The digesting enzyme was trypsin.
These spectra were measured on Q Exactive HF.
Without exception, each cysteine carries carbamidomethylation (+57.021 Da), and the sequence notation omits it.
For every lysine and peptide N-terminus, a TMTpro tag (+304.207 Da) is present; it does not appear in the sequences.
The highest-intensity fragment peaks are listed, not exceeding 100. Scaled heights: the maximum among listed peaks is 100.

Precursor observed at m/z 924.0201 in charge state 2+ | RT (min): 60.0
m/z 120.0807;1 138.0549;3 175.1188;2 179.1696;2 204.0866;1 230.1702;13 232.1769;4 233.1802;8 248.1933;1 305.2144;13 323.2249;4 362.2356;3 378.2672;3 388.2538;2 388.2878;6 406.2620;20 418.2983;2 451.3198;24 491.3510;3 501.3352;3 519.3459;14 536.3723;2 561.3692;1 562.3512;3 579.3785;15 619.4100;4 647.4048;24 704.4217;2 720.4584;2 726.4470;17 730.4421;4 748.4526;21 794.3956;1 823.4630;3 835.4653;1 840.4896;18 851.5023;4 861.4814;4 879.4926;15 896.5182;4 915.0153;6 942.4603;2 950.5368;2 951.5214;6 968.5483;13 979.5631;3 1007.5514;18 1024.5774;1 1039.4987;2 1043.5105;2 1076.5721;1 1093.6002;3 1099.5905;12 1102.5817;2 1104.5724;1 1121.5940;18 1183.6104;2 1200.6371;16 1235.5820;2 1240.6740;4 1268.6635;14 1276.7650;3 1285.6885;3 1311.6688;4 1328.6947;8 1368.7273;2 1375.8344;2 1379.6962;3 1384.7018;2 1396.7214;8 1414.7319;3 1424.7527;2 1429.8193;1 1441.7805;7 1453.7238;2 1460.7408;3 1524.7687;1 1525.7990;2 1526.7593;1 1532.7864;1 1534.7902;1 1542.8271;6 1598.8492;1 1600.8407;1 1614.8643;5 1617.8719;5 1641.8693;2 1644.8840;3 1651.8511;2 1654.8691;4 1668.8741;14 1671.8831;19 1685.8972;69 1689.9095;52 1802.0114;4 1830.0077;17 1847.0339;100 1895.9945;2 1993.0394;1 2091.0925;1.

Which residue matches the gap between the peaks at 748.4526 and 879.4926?
The separation is 131.0400, consistent with methionine (M) at residue mass 131.0405.

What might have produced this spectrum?
TLQTMQNFQK
Certainty: 0.99

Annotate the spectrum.
451.3198: y1
579.3785: y2
726.4470: y3
840.4896: y4
968.5483: y5
1099.5905: y6
1200.6371: y7
1328.6947: y8
1441.7805: y9
406.2620: b1
519.3459: b2
647.4048: b3
748.4526: b4
879.4926: b5
1007.5514: b6
1121.5940: b7
1268.6635: b8
1396.7214: b9
561.3692: y2-H2O
562.3512: y2-NH3
823.4630: y4-NH3
951.5214: y5-NH3
1183.6104: y7-NH3
1311.6688: y8-NH3
1424.7527: y9-NH3
501.3352: b2-H2O
730.4421: b4-H2O
861.4814: b5-H2O
1104.5724: b7-NH3
1379.6962: b9-NH3
378.2672: a1
491.3510: a2
619.4100: a3
720.4584: a4
851.5023: a5
979.5631: a6
1093.6002: a7
1240.6740: a8
1368.7273: a9
915.0153: parent-H2O(2+)
1847.0339: parent
120.0807: imm. F
305.2144: intact tag

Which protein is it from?
Charged multivesicular body protein 2B (Chmp2b, A0A8I6AB52), residues 137 to 146.

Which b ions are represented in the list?
b1, b2, b3, b4, b5, b6, b7, b8 and b9.

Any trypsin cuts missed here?
Zero.

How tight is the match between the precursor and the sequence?
Calculated m/z 924.0207 implies an error of -0.6 ppm.